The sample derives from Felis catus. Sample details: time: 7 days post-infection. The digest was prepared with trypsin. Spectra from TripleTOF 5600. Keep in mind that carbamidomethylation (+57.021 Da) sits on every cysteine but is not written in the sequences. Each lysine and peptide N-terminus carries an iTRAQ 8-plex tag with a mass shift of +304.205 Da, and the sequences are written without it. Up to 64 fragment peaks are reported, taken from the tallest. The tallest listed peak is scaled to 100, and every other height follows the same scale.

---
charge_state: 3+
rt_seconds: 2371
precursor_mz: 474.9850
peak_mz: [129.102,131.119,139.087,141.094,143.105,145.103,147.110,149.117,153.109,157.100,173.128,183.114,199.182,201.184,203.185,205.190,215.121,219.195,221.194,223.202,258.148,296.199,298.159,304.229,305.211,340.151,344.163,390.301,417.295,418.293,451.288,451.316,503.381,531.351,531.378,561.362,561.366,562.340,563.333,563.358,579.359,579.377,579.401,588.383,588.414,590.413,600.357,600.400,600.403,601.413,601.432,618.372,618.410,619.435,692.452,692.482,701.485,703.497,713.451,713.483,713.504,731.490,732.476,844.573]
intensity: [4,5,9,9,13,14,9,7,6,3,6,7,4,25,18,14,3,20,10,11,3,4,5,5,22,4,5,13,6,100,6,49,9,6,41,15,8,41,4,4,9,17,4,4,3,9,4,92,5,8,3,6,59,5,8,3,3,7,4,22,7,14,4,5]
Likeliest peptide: LLSLLQK, probability 55%; ILSIIQK, probability 10%; LISILQK, probability 10%; LISIIQK, probability 10%
Marked peaks (first sequence):
418.293,b1
618.410,b3
451.316,y1
531.378,b2
562.340,y2-NH3
305.211,cleaved tag
713.483,b4-H2O
579.377,y2
561.362,y2-H2O
731.490,b4
390.301,a1
503.381,a2
590.413,a3
692.452,y3
703.497,a4
844.573,b5
600.403,b3-H2O